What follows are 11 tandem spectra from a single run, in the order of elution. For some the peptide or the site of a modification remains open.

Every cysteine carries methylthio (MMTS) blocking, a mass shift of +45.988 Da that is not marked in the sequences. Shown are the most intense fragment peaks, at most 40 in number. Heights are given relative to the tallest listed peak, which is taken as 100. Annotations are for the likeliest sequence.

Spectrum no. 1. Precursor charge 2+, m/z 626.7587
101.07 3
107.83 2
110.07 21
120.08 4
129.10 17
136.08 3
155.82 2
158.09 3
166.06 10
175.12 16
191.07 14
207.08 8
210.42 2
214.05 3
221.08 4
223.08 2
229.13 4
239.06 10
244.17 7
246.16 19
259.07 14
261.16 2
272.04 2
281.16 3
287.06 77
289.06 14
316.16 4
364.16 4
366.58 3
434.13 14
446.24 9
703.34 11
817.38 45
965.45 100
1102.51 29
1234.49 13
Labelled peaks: 175.12 is y1 +R, 246.16 is y2 +A, 446.24 is y4 +AE, 703.34 is y6 +QE, 817.38 is y7 +N, 287.06 is b2 +CH, 434.13 is b3 +F, 158.09 is y1-17, 229.13 is y2-17, 259.07 is a2, 101.07 is imm. Q, 110.07 is imm. H, 120.08 is imm. F
Call: CHFNQEAEAR at M+2 (99%)

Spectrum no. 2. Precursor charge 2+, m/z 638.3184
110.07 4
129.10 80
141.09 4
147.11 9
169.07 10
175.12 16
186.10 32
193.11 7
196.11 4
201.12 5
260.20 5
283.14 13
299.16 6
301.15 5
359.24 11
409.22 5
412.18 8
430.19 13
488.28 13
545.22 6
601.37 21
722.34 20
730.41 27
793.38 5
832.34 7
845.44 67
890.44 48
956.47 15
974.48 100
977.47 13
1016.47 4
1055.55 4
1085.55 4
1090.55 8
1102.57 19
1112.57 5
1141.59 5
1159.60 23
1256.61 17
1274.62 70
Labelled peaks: 175.12 is y1 +R, 359.24 is y3 +AL, 488.28 is y4 +E, 601.37 is y5 +L, 730.41 is y6 +E, 845.44 is y7 +D, 974.48 is y8 +E, 1102.57 is y9 +K, 1159.60 is y10 +G, 301.15 is b3 +DGK, 430.19 is b4 +E, 545.22 is b5 +D, 956.47 is y8-18, 1085.55 is y9-17, 1141.59 is y10-18, 283.14 is b3-18, 412.18 is b4-18, 1274.62 is precursor
Call: DGKEDELEALR at M+1 (99%)

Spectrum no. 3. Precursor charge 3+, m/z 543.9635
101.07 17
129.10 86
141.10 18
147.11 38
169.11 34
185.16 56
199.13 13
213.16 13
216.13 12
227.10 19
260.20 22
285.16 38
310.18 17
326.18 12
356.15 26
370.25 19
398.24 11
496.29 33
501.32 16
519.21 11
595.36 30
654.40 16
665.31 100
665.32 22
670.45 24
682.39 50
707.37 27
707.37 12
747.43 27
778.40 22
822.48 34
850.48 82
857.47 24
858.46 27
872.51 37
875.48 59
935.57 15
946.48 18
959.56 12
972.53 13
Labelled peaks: 147.11 is y1 +K, 310.18 is y2 +Y, 665.31 is y5 +PEE, 778.40 is y6 +L, 946.48 is y8 +PA, 496.29 is b4, 595.36 is b5 +V, 682.39 is b6 +S, 850.48 is b8 +PA, 129.10 is y1-18, 654.40 is a6, 822.48 is a8, 356.15 is internal-PEE, 519.21 is internal-PEEY
Call: IRPEVSPALPEEYK at M+2 (99%)

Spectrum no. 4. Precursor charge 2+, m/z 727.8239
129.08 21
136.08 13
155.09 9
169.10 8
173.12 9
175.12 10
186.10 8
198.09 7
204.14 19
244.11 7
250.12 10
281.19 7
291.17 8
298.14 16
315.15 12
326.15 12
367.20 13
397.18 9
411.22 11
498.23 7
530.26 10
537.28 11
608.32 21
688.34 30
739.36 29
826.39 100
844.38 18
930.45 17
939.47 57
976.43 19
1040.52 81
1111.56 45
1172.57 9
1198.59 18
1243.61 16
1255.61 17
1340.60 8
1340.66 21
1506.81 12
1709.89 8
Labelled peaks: 204.14 is y2 +GK, 367.20 is y3 +Y, 530.26 is y4 +Y, 844.38 is y7 +DAQ, 826.39 is y7-18, 298.14 is b3-18, 136.08 is imm. Y
Call: LSN(+0.98)YMDAQYYGK at M+1 (65%); else LSNYMDAQYYGK at M+2 (5%)
Either deamidation, or the instrument picked a heavier isotope.

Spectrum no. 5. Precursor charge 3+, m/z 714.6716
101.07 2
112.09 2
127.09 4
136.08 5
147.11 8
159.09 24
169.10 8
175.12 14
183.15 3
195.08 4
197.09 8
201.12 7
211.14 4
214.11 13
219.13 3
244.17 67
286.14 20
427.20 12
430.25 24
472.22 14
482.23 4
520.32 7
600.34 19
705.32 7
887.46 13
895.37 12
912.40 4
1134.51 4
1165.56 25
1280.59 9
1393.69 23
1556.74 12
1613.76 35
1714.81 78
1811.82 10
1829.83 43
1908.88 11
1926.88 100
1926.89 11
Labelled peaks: 175.12 is y1 +R, 887.46 is y7, 1165.56 is y9 +YD, 1280.59 is y10 +D, 1393.69 is y11 +I, 1556.74 is y12 +Y, 1613.76 is y13 +G, 1714.81 is y14 +T, 1829.83 is y15 +D, 1926.88 is y16 +P, 705.32 is b12^2, 472.22 is y4-17, 1811.82 is y15-18, 1908.88 is y16-18, 197.09 is b2-17, 112.09 is imm. R-17, 136.08 is imm. Y
Call: VNPDTGYIDYDRLEENAR at M+2 (99%)

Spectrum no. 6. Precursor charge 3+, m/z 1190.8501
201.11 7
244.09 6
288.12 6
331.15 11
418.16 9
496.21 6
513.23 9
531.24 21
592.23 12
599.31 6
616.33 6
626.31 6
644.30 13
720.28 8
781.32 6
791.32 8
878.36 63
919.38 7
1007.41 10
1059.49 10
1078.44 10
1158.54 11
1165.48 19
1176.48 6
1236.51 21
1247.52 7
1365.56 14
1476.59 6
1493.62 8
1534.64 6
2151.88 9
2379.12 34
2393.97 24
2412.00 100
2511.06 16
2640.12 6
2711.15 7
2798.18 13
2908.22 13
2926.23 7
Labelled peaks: 781.32 is y6, 878.36 is y7 +P, 1007.41 is y8 +E, 1078.44 is y9 +A, 1165.48 is y10 +S, 1236.51 is y11 +A, 1365.56 is y12 +E, 1493.62 is y13 +Q, 2151.88 is y19, 2412.00 is y21 +PY, 2511.06 is y22 +V, 2640.12 is y23 +E, 2711.15 is y24 +A, 2798.18 is y25 +S, 2926.23 is y26 +Q, 531.24 is b5, 1059.49 is b10, 1476.59 is y13-17, 2393.97 is y21-18, 1247.52 is y22-17^2, 2908.22 is y26-18, 513.23 is b5-18, 626.31 is b6-18, 244.09 is internal-DQ, 288.12 is internal-SAE, 418.16 is internal-SSDQ, 720.28 is internal-PYSEDQ
Call: LSSDQIQSAEVPYSEDQAQQEASAEPHNYCAK at M+1 (99%)

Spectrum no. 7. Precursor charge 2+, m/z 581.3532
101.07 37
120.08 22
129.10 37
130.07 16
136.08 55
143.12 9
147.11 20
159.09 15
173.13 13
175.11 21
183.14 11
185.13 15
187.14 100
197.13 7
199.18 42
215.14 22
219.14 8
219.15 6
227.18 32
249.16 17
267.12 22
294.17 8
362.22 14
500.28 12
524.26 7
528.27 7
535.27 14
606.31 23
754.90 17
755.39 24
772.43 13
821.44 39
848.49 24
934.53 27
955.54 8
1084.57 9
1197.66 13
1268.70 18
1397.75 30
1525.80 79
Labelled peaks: 147.11 is y1 +K, 535.27 is y5, 606.31 is y6 +A, 227.18 is b2 +LL, 199.18 is a2
Call: LLITIAGETTK at M+2 (70%)

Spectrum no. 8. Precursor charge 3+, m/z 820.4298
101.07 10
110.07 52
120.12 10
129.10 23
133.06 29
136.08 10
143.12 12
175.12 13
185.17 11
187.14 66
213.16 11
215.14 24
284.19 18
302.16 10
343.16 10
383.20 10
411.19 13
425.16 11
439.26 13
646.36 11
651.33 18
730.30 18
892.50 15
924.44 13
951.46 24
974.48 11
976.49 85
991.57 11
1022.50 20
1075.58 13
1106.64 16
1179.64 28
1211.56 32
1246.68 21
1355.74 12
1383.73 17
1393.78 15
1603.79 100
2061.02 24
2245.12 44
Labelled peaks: 425.16 is y3 +CEK, 651.33 is y5 +II, 976.49 is y8 +PVE, 1075.58 is y9 +V, 215.14 is b2 +TI, 1246.68 is b11, 1383.73 is b12 +H, 187.14 is a2, 1355.74 is a12, 343.16 is internal-NEV, 439.26 is internal-PVEI, 110.07 is imm. H, 136.08 is imm. Y
Call: TINEVTKPLSYHVPVEIICEK at M+1 (80%)

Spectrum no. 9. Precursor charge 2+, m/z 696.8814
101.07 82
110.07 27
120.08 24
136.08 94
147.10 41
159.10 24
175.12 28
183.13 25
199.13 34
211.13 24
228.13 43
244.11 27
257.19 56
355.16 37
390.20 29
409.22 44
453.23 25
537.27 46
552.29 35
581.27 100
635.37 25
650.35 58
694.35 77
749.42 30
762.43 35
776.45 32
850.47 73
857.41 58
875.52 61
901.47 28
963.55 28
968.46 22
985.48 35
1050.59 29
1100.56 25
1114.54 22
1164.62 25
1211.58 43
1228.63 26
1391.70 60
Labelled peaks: 390.20 is y3 +NEK, 537.27 is y4 +F, 650.35 is y5 +L, 749.42 is y6 +V, 850.47 is y7 +T, 963.55 is y8 +L, 1050.59 is y9 +S, 1164.62 is y10 +N, 228.13 is b2 +IN, 1228.63 is b11-17, 120.08 is imm. F
Call: INNSLTVLFNEK at M+1 (99%)

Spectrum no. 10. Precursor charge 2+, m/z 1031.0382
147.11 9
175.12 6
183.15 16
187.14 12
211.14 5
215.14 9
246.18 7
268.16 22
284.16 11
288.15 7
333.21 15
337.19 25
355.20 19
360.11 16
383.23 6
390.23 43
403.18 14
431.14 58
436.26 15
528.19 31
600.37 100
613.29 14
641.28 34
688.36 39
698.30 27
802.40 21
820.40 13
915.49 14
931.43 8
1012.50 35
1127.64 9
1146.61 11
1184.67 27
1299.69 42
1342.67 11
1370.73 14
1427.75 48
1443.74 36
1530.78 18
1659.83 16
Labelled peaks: 175.12 is y1 +R, 688.36 is y6, 1299.69 is y12, 1370.73 is y13 +A, 1427.75 is y14 +G, 1659.83 is y16 +TM, 215.14 is b2 +TI, 284.16 is b3-18, 383.23 is b4-18, 187.14 is a2, 288.15 is internal-SVT
Call: TISVTMGANGVLLDPETVSR at M+1 (90%)

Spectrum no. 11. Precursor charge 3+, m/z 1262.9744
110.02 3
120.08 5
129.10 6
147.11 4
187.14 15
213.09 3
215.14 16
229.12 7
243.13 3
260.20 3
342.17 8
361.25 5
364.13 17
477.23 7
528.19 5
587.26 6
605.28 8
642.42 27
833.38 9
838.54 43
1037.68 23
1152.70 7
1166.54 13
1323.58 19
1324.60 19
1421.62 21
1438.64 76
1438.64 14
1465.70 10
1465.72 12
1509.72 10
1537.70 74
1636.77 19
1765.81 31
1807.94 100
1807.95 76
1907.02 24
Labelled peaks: 147.11 is y1 +K, 260.20 is y2 +L, 361.25 is y3 +T, 642.42 is y6 +PLA, 838.54 is y8 +PV, 1037.68 is y10 +AK, 1152.70 is y11 +D, 1807.95 is y18, 1907.02 is y19 +V, 215.14 is b2 +TI, 364.13 is b3 +C, 477.23 is b4 +L, 605.28 is b6 +GA, 1324.60 is b12, 1438.64 is b13 +N, 1537.70 is b14 +V, 1636.77 is b15 +V, 1765.81 is b16 +E, 129.10 is y1-18, 587.26 is b6-18, 1421.62 is b13-17, 1465.70 is b28-17^2, 187.14 is a2, 1509.72 is a14, 213.09 is internal-PD, 229.12 is internal-VE, 528.19 is internal-PDEGE, 120.08 is imm. F
Call: TICLGAEAKDEFNVVEIVPDEGEGADAKPVPLATLK at M+2 (99%)

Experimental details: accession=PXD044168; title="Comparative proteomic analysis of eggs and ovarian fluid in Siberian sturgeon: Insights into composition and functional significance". In terms of species, the sample is from Acipenser baerii. Proteins were subjected to digestion with trypsin. Acquisition was done on Orbitrap Exploris 480.